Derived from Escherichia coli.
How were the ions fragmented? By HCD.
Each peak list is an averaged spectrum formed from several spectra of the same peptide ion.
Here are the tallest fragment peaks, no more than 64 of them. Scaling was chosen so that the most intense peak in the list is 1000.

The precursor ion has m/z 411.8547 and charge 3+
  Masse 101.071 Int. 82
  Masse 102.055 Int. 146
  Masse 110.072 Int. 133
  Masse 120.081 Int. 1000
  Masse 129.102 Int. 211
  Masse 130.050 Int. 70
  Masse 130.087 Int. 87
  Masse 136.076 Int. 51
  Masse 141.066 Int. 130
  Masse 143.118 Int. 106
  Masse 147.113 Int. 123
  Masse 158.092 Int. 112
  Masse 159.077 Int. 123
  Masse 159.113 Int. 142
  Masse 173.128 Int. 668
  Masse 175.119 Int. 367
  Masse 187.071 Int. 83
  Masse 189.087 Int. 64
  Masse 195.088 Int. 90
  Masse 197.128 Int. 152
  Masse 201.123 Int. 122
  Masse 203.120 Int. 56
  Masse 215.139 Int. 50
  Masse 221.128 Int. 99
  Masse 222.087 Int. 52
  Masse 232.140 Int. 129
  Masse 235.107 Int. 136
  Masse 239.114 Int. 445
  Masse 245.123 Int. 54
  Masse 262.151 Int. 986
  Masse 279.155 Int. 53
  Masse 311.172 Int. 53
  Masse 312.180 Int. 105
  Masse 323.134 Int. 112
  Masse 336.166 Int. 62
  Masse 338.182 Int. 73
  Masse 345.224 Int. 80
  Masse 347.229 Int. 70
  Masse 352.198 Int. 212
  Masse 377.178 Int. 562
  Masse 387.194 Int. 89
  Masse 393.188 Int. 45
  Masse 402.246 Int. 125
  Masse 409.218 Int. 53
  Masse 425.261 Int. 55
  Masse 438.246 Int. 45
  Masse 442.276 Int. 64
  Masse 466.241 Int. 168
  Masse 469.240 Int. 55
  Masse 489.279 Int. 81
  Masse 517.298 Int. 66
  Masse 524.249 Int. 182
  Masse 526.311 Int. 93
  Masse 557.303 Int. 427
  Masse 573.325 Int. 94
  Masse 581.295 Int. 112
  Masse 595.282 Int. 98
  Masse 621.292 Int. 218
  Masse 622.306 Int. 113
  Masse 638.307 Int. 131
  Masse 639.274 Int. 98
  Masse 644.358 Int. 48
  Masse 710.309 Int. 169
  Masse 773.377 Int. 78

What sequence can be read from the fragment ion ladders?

A neutral mass of 1232.542 Da follows from the precursor at m/z 411.8547 with charge 3+.

Starting from water plus a proton (19.018), the y series reads from the C-terminus:
y1 175.119: +156.101 = R
y2 262.151: +87.032 = S
y3 377.178: +115.027 = D
y4 524.249: +147.071 = F
y5 639.274: +115.025 = D
Subtracting the last y ion from MH+: 594.28 = a gap, not read here

b-ion series, N-terminus onward, starting at 1.007 (a proton):
b2 239.114: +238.107 = tentatively H + T, order unknown
b3 352.198: +113.084 = L/I
b4 409.218: +57.020 = G
b5 466.241: +57.023 = G
b6 595.282: +129.041 = E
b7 710.309: +115.027 = D

Result: <gap 238.107>LGGEDFDSR, incomplete where a mass is shown. Read L as L or I.

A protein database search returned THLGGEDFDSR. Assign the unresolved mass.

TH weighs 238.107, for the gap of 238.107.
Its calculated mass is 1232.542 Da, and the precursor gives 1232.542.

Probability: 0.99
Matched peaks: immonium E 102.06 | immonium H 110.07 | immonium F 120.08 | y1-NH3 158.09 | GE-CO internal 159.08 | y1 175.12 | GE internal 187.07 | b2 239.11 | y2-NH3 245.12 | y2 262.15 | b3 352.20 | y3 377.18 | b4 409.22 | a5 438.25 | b5 466.24 | y4 524.25 | b6 595.28 | y5 639.27 | b7 710.31